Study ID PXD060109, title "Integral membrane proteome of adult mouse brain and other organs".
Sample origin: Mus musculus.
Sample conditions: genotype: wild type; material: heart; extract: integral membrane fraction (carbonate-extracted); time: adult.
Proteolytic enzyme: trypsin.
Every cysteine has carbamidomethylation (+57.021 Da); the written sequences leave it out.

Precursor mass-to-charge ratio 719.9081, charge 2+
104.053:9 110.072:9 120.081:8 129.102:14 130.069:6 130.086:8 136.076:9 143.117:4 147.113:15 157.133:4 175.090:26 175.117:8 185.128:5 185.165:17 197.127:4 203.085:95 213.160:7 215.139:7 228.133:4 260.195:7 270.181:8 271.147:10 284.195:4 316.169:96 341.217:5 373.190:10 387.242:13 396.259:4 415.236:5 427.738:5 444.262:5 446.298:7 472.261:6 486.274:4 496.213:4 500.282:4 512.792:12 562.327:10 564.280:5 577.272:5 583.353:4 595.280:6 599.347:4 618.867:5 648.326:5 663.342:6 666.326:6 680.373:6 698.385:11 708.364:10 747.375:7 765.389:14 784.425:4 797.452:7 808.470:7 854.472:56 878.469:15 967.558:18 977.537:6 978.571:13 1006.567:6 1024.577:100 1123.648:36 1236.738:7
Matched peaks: 147.113: y1 +K, 260.195: y2 +L, 446.298: y4 +SV, 583.353: y5 +H, 698.385: y6 +S(fo), 797.452: y7 +V, 854.472: y8 +G, 427.738: y8++, 967.558: y9 +L, 1024.577: y10 +G, 512.792: y10++, 1123.648: y11 +V, 562.327: y11++, 1236.738: y12 +L, 618.867: y12++, 203.085: b2 +MA, 316.169: b3 +L, 415.236: b4 +V, 472.261: b5 +G, 129.102: y1-H2O, 130.086: y1-NH3, 680.373: y6-H2O, 1006.567: y10-H2O, 175.090: a2, 387.242: a4, 444.262: a5, 157.133: internal AL-CO, 185.128: internal AL, 185.165: internal LV-CO, 213.160: internal LV, 228.133: internal GLG, 270.181: internal LVG, 284.195: internal ALV, 341.217: internal ALVG, 104.053: imm. M, 110.072: imm. H
Best hit: MALVGLGVS(fo)HSVLK
How sure: 0.90
Modifications: formylation on S9
Intensity explained: 77%
Bonds covered: 11 of 13
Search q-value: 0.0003
Species: Mus musculus
Observed mass: 1437.802 Da